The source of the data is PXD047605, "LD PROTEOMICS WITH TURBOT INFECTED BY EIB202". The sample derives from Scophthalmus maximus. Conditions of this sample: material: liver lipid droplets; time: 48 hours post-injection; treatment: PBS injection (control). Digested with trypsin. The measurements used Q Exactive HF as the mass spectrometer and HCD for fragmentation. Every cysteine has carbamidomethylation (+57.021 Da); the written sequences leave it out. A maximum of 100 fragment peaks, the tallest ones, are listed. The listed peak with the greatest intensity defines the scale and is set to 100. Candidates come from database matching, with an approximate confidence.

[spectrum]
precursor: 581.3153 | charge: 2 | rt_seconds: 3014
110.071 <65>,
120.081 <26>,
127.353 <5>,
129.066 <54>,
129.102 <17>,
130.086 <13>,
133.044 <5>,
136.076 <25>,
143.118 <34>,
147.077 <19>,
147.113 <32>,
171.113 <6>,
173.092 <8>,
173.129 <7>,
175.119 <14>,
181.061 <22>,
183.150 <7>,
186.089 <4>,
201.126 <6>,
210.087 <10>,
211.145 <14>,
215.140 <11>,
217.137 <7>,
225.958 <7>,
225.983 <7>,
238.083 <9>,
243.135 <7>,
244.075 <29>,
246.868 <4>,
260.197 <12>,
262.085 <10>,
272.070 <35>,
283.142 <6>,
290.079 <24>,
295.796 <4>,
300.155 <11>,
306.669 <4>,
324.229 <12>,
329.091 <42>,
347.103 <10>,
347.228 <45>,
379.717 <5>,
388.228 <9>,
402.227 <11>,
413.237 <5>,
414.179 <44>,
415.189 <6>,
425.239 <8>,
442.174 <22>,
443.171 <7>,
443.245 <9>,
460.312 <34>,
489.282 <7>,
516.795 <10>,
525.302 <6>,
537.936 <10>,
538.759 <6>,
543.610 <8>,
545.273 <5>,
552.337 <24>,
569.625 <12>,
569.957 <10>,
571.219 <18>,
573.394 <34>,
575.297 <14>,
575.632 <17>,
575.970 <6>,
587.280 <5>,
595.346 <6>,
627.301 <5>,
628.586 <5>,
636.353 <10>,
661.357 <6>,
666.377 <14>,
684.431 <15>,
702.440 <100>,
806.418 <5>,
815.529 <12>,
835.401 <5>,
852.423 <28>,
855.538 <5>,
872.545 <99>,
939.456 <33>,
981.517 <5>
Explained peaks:
ion	m/z
y1 +K	147.113
y2 +L	260.197
y3 +S	347.228
y4 +L	460.312
y5 +I	573.394
y6 +E	702.440
y7 +I	815.529
y8 +G	872.545
y9^2 +C	516.795
b2 +EC	290.079
b3 +G	347.103
y1-H2O	129.102
y1-NH3	130.086
y6-H2O	684.431
b2-H2O	272.070
b3-H2O	329.091
b4-H2O	442.174
b5-H2O	571.219
a2	262.085
internal GI-CO	143.118
internal GI	171.113
internal IE-CO	215.140
internal IE	243.135
internal GIE	300.155
internal GIEI	413.237
C(cam) immonium	133.044
Leading candidate: ECGIEILSLK, 99%
Mods: only the fixed ones; Chemical formula: C50H88N12O17S; Precursor error: +4.2 ppm; Share of listed intensity explained: 48%; Cleavages seen: 9 of 9; Neutral mass: 1160.616 Da; Order not fixed by the main ion series: none